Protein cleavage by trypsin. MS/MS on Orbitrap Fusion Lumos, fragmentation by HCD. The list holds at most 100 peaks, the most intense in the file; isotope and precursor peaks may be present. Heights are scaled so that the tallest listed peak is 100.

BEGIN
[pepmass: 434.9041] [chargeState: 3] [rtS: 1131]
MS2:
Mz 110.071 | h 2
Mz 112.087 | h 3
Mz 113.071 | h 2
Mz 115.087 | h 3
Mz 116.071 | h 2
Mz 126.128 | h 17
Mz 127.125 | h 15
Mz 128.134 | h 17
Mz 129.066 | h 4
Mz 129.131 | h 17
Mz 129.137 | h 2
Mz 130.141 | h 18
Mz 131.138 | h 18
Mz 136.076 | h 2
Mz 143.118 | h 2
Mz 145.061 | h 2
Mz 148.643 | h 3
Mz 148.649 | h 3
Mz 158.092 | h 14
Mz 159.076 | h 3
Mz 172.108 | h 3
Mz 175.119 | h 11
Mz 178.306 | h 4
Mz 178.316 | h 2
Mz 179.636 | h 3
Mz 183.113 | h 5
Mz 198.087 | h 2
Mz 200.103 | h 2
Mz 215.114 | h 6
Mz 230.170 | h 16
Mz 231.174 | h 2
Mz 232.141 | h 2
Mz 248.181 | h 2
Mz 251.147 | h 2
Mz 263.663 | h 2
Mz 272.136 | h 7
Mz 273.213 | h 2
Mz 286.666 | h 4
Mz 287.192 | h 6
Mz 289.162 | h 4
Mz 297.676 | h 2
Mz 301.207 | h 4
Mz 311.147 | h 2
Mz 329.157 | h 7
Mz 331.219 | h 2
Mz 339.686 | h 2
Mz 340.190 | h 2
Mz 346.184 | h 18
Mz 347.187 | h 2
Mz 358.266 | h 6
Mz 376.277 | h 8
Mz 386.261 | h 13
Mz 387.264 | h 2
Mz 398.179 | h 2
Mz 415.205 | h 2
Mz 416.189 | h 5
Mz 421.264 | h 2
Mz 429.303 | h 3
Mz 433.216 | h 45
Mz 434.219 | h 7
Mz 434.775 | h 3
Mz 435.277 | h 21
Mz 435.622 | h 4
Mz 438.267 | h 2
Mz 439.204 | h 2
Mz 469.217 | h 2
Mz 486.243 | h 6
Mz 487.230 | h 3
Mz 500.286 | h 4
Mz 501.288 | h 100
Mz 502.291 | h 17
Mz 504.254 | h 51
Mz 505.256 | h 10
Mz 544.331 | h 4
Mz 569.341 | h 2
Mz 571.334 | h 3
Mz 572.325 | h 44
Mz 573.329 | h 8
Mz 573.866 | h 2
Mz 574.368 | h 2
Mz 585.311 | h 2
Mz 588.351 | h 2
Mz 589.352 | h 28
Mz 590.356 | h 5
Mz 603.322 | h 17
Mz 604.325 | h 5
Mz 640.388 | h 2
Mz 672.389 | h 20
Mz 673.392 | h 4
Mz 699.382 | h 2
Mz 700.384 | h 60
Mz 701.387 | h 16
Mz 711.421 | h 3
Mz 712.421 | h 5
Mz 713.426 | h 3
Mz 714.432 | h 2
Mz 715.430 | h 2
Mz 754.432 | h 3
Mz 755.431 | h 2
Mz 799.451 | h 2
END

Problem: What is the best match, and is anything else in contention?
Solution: [+229.1629]-GVDAQVASGGGR, near certain

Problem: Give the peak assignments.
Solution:
y1	175.119
y2	232.141
y3	289.162
y4	346.184
y5	433.216
y6	504.254
y7	603.322
b1	287.192
b2	386.261
b3	501.288
b4	572.325
b5	700.384
b6	799.451
y1-17	158.092
y2-17	215.114
y3-17	272.136
y4-17	329.157
y5-18	415.205
y5-17	416.189
y6-18	486.243
y6-17	487.230
y7-18	585.311
a2	358.266
a4	544.331
a5	672.389
SG internal	145.061
AS internal	159.076
AQ-28 internal	172.108
AQ internal	200.103
immonium R-17	112.087
intact tag	230.170
reporter	126.128
reporter	127.125
reporter	128.134
reporter	129.131
reporter	129.137
reporter	130.141
reporter	131.138
intact tag M+1	231.174
y4 M+1	347.187
b2 M+1	387.264
y5 M+1	434.219
b3 M+1	502.291
y6 M+1	505.256
b4 M+1	573.329
y7 M+1	604.325
a5 M+1	673.392
b5 M+1	701.387